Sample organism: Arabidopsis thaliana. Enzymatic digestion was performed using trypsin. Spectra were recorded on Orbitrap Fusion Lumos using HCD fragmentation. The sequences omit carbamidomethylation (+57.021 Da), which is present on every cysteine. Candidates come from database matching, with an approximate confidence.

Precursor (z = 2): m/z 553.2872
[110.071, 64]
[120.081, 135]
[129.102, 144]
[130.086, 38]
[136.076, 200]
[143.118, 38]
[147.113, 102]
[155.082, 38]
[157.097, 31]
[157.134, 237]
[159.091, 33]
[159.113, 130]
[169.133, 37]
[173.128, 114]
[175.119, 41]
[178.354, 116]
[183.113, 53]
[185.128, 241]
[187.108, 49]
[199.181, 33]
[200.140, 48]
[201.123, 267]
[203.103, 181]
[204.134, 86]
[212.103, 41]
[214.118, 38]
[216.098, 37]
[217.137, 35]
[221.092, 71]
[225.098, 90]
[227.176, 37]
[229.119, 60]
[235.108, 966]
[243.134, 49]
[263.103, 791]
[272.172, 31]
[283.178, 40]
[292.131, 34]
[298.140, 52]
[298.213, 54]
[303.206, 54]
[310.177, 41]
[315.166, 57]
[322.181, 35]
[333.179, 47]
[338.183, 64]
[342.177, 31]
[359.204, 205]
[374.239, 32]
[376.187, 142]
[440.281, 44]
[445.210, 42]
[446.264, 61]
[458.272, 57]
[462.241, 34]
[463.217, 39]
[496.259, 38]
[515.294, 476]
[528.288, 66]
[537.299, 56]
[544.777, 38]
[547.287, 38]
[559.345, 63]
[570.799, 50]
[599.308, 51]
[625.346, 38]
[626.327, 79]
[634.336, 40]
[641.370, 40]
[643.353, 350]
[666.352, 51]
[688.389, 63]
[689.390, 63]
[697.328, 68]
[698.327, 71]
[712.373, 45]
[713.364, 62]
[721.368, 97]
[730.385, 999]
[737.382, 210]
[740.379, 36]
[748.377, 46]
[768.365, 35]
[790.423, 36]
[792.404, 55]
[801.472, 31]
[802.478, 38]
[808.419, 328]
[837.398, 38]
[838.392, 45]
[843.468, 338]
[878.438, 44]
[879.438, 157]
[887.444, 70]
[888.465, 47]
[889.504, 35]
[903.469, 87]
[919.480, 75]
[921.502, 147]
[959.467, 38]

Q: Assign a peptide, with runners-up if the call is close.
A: {"DFLSQGVRPS": "almost certain"}

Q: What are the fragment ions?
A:
ion	m/z
imm(F)	120.081
internal-GV-28	129.102
internal-GV	157.097
internal-LS-28	173.128
internal-LS-18	183.113
internal-LS	201.123
y2	203.103
internal-SQ	216.098
a2	235.108
b2	263.103
y6(2+)	322.181
y3-17	342.177
y3	359.204
b3	376.187
b4-18	445.210
y4	458.272
b4	463.217
y5	515.294
prec-17(2+)	544.777
y6-18	625.346
y6-17	626.327
y6	643.353
y7-18	712.373
y7-17	713.364
y7	730.385
y8	843.468
b8	903.469

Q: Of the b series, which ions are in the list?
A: b2, b3, b4 and b8.

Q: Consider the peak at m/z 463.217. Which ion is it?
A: The ion observed at m/z 463.217 is b4. It represents the first 4 residues (DFLS), charge 1+.

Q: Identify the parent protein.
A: Beta-glucosidase 23 (BGLU23, Q9SR37), residues 508 to 517; the same sequence is also encoded elsewhere (other genes: 1).